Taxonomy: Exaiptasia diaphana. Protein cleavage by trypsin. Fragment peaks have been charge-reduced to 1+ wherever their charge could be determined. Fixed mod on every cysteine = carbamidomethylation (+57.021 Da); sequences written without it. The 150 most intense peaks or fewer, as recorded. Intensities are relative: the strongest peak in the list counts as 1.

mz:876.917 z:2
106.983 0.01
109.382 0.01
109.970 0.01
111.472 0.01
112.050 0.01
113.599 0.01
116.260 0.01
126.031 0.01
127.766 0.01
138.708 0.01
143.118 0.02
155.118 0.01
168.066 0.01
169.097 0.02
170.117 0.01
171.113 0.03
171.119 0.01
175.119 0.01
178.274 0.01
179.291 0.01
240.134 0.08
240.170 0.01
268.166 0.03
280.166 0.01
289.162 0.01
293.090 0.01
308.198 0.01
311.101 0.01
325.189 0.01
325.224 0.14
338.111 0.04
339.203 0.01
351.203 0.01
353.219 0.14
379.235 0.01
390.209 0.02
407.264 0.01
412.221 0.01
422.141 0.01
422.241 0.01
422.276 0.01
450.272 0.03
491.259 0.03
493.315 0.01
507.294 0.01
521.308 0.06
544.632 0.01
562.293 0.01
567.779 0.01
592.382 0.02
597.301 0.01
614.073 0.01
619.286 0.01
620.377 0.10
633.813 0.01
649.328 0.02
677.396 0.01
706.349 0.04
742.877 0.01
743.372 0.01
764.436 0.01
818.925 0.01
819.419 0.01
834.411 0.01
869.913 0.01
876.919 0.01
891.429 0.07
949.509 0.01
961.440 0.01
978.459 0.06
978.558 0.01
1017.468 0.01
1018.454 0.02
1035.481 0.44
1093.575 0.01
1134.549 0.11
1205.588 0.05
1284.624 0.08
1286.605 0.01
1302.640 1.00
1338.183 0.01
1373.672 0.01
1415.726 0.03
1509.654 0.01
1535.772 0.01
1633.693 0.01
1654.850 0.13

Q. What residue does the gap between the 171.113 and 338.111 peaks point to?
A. The separation is 166.998, consistent with serine (S) with phosphorylation at residue mass 166.998.

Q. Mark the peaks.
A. 1302.640 is y14 | 1035.481 is y11 | 353.219 is b4-H3PO4 | 1134.549 is y12 | 620.377 is b7-H3PO4 | 240.134 is b3-H3PO4 | 1284.624 is y14-H2O | 891.429 is y9 | 978.459 is y10 | 521.308 is b6-H3PO4 | 1205.588 is y13 | 706.349 is y7 | 338.111 is b3 | 1415.726 is y15 | 268.166 is int PAV | 491.259 is y4 | 171.113 is b2 | 450.272 is b5-H3PO4 | 390.209 is y3 | 169.097 is int PA | 143.118 is a2 | 1018.454 is y11-NH3 | 649.328 is y6 | 742.877 is y16-H3PO4++ | 677.396 is b8-H3PO4 | 562.293 is y5 | 834.411 is y8 | 289.162 is y2 | 949.509 is b11-H3PO4 | 743.372 is y16-H3PO4++ isotope | 175.119 is y1 | 412.221 is int PAVGS | 764.436 is b9-H3PO4 | 876.919 is prec++ | 567.779 is y12++ | 1017.468 is y11-H2O | 619.286 is b6 | 325.189 is int PAVG | 961.440 is y10-NH3

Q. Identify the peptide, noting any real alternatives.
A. AVS[Phospho]LPAVGSGQGSATTNR
Probability: 0.99

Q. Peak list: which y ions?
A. y1, y2, y3, y4, y5, y6, y7, y8, y9, y10, y11, y12, y13, y14 and y15.

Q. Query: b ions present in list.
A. b2, b3 and b6.

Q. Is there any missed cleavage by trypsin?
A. It has none.

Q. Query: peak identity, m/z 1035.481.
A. m/z 1035.481 corresponds to y11, i.e. the last 11 residues (GSGQGSATTNR), charge 1+.